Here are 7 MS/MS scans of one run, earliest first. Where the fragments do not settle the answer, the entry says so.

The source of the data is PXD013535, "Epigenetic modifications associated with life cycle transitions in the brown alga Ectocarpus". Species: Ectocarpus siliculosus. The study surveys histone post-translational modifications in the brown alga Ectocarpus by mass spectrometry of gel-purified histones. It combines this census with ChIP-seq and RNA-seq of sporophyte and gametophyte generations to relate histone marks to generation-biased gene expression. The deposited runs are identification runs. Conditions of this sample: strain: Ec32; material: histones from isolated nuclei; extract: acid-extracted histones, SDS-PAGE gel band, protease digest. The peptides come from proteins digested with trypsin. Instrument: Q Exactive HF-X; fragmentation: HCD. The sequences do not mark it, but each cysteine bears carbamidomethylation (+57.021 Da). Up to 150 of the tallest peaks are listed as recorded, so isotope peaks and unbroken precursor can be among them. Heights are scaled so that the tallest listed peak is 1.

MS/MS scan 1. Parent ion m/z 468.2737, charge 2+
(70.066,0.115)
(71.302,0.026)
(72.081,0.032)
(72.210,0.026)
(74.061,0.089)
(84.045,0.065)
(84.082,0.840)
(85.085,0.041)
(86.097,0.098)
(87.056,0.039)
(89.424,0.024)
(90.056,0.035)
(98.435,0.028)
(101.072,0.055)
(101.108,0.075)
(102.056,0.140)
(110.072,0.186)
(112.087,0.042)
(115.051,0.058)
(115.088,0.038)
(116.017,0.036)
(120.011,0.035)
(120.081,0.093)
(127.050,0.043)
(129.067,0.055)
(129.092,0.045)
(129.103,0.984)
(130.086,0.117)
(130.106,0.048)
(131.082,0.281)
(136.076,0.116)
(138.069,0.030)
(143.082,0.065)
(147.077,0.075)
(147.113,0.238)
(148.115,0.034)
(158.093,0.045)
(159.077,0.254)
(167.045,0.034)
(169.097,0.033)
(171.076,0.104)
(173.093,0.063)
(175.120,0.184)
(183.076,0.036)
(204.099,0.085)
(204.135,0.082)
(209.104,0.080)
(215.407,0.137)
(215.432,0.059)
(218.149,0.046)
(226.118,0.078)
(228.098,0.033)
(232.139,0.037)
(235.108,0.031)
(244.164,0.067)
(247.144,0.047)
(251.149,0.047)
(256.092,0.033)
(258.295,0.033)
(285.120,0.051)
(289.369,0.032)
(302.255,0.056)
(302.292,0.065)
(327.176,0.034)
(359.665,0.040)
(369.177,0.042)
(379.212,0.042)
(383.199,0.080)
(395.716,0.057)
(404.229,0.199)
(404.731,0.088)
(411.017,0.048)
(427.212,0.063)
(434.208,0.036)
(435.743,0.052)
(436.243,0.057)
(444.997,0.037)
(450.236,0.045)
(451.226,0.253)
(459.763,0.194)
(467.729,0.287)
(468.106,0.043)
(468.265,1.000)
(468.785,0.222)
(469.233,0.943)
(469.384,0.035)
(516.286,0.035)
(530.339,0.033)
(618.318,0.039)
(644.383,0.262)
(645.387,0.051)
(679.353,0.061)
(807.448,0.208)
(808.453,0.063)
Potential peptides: no confident match

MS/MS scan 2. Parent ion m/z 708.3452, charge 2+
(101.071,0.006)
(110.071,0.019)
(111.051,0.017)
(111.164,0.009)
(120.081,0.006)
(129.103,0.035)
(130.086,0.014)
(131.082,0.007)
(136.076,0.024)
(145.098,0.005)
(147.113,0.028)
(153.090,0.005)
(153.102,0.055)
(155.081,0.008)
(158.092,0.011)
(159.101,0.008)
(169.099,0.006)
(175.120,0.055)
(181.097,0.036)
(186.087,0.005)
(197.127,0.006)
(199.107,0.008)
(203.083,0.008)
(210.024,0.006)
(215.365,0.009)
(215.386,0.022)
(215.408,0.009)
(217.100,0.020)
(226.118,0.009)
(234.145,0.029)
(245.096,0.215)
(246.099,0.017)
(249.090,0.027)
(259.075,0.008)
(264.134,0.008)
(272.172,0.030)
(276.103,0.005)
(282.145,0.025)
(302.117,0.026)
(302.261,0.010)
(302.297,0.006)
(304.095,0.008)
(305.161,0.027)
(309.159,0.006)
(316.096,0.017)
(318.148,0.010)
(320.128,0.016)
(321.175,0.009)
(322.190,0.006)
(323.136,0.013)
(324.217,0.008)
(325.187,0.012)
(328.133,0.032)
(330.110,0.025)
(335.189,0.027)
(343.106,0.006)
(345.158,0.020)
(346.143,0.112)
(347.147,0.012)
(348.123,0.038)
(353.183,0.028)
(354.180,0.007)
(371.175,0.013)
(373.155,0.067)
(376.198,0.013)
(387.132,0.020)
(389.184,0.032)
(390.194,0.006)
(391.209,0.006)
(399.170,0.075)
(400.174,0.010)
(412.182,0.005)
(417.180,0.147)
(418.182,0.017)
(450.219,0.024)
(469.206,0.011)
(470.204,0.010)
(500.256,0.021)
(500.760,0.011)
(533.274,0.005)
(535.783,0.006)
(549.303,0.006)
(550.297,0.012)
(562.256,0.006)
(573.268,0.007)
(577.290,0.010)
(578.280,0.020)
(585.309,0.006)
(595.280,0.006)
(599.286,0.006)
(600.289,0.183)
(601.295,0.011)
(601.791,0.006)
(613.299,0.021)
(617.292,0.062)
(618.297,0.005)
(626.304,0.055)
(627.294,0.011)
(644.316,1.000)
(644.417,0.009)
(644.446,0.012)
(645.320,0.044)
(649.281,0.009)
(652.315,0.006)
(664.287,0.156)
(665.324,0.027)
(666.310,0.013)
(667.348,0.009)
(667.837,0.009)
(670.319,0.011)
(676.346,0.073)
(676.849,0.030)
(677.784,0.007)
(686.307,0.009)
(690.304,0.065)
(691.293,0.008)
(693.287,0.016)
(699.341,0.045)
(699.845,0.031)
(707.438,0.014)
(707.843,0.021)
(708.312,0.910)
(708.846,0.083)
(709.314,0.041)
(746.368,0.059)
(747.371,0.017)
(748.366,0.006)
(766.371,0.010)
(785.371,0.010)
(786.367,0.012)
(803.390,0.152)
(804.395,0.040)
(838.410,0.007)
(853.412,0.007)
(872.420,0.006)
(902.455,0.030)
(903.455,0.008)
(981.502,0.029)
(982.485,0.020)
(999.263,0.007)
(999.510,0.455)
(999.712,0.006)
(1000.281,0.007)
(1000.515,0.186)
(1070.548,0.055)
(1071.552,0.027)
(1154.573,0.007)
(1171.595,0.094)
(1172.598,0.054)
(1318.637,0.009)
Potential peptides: no confident match

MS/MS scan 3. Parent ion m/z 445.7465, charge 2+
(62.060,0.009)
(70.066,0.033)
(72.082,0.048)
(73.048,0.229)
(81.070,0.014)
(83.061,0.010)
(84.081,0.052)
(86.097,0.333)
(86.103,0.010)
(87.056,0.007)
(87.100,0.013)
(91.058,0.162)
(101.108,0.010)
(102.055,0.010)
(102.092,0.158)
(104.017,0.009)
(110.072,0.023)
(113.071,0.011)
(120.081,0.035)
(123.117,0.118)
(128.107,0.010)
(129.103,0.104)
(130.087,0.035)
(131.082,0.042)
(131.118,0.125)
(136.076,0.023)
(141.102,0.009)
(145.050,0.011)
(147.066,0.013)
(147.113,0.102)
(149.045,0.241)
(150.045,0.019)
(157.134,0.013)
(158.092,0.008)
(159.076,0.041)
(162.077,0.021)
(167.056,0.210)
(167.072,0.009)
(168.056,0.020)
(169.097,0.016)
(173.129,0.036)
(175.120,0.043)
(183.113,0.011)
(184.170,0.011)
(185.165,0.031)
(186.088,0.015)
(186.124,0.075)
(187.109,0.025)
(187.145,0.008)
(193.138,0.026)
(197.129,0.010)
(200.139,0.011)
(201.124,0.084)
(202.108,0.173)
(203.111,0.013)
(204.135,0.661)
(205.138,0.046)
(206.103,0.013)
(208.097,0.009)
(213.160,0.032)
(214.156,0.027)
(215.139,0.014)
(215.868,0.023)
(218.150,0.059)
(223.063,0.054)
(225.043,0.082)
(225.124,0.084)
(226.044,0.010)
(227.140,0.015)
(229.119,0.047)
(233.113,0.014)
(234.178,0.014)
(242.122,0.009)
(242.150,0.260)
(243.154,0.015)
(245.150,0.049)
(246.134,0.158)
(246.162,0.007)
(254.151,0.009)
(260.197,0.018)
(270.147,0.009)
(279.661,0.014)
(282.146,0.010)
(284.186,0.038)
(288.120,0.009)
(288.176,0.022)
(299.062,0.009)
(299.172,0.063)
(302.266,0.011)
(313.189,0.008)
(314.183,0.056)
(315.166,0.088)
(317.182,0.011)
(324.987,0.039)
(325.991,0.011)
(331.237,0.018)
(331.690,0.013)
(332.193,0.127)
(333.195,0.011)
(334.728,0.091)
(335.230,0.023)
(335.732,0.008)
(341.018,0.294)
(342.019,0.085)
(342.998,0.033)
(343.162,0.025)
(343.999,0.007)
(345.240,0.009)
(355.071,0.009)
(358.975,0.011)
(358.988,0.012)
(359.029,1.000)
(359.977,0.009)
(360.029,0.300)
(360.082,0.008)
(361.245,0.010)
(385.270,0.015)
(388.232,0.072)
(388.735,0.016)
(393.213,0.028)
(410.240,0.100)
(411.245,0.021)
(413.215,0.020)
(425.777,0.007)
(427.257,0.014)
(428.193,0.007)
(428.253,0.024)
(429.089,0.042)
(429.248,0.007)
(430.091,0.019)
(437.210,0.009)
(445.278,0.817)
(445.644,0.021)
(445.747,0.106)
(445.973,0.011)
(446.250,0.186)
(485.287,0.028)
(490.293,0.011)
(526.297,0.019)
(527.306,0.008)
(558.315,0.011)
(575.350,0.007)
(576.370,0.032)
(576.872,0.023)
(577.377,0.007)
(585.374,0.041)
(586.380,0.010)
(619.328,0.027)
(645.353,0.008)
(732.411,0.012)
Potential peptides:
#1 ASLEETLK [fair]
Fragment matches: 147.113 is y1; 260.197 is y2; 361.245 is y3; 490.293 is y4; 619.328 is y5; 732.411 is y6; 159.076 is b2; 129.103 is y1-18; 130.087 is y1-17; 254.151 is b3-18; 131.082 is a2; 445.747 is precursor^2; 84.081 is K-17 immonium; 86.097 is L/I immonium; 101.108 is K immonium; 102.055 is E immonium; 87.100 is L/I immonium M+1

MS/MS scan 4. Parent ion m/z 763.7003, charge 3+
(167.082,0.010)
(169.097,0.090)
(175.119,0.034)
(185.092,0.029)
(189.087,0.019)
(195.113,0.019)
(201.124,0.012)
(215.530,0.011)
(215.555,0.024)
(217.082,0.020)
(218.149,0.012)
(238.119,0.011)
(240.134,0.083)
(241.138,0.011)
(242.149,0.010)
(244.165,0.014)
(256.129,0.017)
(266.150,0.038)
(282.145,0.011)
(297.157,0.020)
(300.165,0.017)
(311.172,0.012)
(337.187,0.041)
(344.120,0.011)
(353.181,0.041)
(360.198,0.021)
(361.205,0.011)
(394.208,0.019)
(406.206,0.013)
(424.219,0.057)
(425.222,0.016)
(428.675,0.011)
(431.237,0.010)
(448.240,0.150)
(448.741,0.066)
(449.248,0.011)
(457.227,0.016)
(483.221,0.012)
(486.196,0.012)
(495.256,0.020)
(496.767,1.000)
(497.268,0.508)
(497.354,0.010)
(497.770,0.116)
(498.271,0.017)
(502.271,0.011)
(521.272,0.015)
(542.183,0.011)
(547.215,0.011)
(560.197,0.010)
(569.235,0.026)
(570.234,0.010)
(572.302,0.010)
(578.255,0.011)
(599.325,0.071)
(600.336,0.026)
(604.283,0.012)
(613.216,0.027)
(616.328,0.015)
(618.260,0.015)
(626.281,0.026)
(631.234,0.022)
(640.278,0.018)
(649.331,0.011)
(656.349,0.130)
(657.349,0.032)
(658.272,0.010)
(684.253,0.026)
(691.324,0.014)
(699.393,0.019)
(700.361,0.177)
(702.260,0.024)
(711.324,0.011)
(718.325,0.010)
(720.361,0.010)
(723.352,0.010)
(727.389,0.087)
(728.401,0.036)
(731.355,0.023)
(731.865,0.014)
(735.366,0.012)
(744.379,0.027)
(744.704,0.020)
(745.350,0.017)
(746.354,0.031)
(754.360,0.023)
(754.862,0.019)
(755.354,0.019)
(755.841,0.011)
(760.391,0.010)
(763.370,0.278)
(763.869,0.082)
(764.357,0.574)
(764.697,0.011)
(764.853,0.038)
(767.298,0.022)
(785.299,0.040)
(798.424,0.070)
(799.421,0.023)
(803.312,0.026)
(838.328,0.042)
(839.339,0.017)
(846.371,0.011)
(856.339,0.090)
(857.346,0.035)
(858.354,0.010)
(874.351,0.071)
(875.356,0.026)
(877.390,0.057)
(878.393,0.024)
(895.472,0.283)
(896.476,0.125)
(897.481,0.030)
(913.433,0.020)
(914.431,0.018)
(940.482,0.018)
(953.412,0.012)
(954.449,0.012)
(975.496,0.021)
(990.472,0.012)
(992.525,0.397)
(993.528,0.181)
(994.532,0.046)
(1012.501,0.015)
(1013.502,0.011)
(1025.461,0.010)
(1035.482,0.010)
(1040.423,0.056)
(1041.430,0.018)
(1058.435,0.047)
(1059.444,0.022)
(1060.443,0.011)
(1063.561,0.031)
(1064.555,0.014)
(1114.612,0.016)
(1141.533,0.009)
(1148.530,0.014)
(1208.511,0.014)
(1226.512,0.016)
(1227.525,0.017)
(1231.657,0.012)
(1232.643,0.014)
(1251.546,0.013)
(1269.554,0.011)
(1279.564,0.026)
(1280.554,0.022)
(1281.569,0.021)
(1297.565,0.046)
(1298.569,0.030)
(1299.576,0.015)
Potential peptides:
#1 RPNLSSGNSVEGTLGESGADVDK [tentative]
Fragment matches: 604.283 is y6; 691.324 is y7; 877.390 is y9; 990.472 is y10; 1148.530 is y12; 913.433 is b9; 457.227 is b9^2; 1012.501 is b10; 1141.533 is b11; 735.366 is b15^2; 878.393 is y9 M+1; 914.431 is b9 M+1; 1013.502 is b10 M+1

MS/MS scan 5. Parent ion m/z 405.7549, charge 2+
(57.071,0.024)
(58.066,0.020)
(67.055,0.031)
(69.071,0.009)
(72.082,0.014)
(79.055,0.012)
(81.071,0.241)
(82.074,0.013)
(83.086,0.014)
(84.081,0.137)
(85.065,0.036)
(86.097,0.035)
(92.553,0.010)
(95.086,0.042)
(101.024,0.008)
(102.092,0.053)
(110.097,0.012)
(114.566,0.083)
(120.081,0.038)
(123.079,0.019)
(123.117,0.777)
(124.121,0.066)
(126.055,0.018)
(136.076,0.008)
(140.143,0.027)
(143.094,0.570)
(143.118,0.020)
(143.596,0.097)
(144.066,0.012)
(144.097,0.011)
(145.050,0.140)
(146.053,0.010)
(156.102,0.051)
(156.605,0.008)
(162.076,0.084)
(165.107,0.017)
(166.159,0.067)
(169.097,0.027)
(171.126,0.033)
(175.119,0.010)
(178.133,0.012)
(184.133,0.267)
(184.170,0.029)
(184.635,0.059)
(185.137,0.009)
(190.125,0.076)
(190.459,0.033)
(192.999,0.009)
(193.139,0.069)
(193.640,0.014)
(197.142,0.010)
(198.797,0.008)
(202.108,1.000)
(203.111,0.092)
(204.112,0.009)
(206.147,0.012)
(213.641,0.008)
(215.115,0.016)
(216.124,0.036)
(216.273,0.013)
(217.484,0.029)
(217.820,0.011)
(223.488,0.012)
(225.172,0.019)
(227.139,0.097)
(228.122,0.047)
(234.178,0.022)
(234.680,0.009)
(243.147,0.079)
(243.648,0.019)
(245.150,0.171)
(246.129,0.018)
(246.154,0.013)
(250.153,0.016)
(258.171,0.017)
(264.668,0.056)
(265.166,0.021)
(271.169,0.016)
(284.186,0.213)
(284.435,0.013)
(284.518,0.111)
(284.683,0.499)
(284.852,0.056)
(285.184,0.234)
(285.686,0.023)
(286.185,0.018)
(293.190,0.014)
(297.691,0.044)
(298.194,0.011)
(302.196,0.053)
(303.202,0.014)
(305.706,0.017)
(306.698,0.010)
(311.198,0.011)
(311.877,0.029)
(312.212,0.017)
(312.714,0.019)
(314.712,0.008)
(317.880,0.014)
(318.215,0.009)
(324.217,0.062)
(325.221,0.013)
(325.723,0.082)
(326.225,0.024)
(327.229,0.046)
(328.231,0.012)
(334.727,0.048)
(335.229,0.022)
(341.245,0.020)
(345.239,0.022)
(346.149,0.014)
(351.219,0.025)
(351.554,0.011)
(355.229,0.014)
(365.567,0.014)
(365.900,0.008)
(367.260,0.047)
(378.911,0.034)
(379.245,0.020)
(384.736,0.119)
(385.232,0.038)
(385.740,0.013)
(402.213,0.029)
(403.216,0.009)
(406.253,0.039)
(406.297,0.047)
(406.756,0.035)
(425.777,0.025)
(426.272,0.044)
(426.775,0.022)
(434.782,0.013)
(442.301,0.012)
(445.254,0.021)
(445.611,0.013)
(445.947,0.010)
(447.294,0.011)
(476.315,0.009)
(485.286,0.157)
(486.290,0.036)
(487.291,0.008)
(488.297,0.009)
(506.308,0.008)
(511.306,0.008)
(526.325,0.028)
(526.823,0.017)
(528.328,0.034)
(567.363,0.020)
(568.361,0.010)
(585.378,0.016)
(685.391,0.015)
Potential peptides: no reliable match

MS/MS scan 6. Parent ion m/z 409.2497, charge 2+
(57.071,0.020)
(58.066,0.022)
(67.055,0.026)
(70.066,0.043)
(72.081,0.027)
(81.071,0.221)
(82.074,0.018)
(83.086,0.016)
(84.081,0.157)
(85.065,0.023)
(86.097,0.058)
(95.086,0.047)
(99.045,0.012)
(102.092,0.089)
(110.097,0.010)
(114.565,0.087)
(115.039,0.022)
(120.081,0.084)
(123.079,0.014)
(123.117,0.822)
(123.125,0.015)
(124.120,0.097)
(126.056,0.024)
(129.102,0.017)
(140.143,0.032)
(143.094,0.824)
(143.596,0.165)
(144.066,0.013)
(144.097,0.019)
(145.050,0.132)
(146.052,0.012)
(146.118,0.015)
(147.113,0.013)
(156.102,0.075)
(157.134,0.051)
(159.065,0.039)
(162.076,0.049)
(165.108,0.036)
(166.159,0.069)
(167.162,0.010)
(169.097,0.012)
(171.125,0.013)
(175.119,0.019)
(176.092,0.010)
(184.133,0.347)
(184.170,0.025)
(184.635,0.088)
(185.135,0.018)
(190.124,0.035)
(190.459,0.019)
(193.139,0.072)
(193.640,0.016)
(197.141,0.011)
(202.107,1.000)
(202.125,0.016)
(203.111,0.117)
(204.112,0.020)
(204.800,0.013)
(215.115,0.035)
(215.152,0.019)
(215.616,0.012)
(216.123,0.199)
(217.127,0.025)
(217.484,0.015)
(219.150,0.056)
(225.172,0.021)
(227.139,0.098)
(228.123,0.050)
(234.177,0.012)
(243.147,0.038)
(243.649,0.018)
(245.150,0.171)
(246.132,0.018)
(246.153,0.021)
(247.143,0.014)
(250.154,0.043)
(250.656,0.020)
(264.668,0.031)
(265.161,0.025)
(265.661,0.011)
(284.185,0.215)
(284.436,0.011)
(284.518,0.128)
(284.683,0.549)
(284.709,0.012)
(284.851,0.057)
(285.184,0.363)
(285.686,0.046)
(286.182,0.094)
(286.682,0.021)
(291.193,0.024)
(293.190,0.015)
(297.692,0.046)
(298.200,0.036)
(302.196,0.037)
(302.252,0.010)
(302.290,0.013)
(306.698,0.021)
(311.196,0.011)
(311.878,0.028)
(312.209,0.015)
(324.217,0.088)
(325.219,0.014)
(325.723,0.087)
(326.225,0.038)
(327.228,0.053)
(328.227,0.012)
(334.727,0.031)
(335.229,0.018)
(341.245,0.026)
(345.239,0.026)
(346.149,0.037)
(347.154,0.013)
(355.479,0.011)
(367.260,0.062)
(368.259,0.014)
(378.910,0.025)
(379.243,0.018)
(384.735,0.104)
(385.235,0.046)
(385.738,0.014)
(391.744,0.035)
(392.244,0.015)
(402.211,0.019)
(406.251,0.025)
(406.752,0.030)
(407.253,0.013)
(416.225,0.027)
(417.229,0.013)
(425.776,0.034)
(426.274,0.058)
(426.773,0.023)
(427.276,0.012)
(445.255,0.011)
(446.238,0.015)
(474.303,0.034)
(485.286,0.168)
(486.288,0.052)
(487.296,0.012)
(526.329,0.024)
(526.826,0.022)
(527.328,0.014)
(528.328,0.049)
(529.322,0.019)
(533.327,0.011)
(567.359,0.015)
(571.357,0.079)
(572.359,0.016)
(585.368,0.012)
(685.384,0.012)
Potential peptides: not identified

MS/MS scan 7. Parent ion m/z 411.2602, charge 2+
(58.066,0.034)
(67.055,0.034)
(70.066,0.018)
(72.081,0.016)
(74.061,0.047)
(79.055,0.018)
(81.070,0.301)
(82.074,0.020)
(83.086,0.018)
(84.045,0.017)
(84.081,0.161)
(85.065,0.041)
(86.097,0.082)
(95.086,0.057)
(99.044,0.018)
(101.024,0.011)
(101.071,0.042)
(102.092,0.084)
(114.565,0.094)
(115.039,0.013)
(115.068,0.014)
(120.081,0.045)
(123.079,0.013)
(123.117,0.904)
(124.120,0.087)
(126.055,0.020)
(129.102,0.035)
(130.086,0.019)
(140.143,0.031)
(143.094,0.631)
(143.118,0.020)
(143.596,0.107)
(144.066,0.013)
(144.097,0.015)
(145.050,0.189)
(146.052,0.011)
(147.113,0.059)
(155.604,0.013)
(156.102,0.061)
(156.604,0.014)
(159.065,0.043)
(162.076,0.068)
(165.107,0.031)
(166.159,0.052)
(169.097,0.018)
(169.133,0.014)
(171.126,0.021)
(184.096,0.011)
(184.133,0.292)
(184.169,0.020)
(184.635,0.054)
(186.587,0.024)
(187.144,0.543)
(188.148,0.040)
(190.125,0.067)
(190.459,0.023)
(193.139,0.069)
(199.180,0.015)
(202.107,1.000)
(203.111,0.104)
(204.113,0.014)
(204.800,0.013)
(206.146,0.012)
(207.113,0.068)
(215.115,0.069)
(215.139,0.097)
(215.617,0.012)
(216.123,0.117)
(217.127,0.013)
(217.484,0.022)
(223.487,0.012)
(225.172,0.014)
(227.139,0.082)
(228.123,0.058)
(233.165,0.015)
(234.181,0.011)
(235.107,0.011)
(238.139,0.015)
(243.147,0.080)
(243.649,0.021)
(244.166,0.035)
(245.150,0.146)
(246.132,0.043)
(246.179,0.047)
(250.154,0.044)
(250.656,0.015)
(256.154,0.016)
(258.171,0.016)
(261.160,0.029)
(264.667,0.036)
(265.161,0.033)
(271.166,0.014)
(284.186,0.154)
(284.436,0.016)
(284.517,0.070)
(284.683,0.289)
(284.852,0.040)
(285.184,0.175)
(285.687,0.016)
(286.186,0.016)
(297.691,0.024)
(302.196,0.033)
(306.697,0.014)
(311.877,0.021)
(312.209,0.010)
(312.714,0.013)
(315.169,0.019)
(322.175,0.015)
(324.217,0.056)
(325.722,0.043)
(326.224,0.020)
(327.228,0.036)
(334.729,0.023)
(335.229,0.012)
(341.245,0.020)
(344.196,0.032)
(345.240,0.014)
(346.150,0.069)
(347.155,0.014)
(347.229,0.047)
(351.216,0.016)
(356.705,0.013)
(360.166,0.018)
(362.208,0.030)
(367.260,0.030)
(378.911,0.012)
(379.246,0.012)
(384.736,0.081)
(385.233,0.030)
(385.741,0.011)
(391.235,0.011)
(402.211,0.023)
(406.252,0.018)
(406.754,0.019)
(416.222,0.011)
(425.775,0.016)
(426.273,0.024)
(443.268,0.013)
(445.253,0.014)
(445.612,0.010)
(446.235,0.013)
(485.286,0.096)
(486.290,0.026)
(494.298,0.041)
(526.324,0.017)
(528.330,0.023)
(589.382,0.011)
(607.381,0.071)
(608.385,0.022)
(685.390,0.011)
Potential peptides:
#1 TLLFTVK [fair]
Fragment matches: 147.113 is y1; 246.179 is y2; 347.229 is y3; 494.298 is y4; 607.381 is y5; 215.139 is b2; 129.102 is y1-18; 130.086 is y1-17; 74.061 is a1; 187.144 is a2; 72.081 is V immonium; 84.081 is K-17 immonium; 86.097 is L/I immonium; 120.081 is F immonium; 188.148 is a2 M+1; 608.385 is y5 M+1